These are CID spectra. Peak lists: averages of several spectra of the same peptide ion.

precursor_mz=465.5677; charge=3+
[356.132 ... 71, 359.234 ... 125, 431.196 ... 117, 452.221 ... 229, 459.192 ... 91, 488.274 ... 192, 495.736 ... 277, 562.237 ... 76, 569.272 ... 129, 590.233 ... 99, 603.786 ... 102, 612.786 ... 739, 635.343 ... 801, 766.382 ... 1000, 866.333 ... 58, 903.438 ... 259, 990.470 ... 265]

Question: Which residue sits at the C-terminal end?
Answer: R (arginine).

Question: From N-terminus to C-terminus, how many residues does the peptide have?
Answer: Number of residues: 12.

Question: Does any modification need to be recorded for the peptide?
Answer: No, nothing to report.

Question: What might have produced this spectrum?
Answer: GISFSHMFEALR - almost certain, 99%

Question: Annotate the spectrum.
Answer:
356.13 → int. SHM
359.23 → y3+
452.22 → y7++
459.19 → int. SFSH
488.27 → y4+
495.74 → y8++
569.27 → y9++
603.79 → y10-H2O++
612.79 → y10++
635.34 → y5+
766.38 → y6+
903.44 → y7+
990.47 → y8+

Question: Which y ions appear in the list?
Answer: y3, y4, y5, y6, y7, y8, y9 and y10.

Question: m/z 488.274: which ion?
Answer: m/z 488.274, ion y4+, the last 4 residues (EALR), charge 1+.